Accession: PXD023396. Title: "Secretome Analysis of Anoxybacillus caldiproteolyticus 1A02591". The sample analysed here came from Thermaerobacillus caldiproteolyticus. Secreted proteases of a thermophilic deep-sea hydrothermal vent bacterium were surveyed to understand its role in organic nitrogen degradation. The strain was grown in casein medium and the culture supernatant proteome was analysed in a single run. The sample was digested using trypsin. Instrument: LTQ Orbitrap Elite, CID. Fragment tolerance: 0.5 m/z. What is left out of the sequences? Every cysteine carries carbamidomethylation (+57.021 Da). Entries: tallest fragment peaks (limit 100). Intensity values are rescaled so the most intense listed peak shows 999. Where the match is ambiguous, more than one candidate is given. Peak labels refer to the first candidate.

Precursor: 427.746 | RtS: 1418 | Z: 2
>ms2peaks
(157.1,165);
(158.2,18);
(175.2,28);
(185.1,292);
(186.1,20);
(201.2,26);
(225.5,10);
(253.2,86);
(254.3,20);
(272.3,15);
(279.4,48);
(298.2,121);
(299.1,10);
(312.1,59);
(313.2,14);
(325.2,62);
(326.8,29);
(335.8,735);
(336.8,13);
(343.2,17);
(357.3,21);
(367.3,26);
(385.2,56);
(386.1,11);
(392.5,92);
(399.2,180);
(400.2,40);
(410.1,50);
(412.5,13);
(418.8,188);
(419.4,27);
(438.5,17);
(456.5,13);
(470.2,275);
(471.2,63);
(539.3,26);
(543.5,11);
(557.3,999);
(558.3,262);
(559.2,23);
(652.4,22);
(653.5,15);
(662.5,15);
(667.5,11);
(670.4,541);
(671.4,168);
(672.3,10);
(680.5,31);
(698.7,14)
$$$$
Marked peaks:
175.2  y1 +R
312.1  y2 +H
399.2  y3 +S
470.2  y4 +A
557.3  y5 +S
279.4  y5^2
670.4  y6 +I
335.8  y6^2
392.5  y7^2 +L
185.1  b2 +AL
298.2  b3 +I
385.2  b4 +S
680.5  b7 +ASH
539.3  y5-H2O
367.3  b4-H2O
357.3  a4
157.1  a2 or y1-H2O
418.8  precursor-H2O^2
386.1  b4 13C
400.2  y3 13C
471.2  y4 13C
558.3  y5 13C
671.4  y6 13C
Top hit: ALISASHR - 0.99
Elemental formula: C36H63N13O11
Monoisotopic mass: 853.4770 Da
Intensity explained: 88%
Backbone bonds with an ion: 7 of 7
From protein: Dihydrolipoyl dehydrogenase (HNR31_000918, A0A7W0BXL3)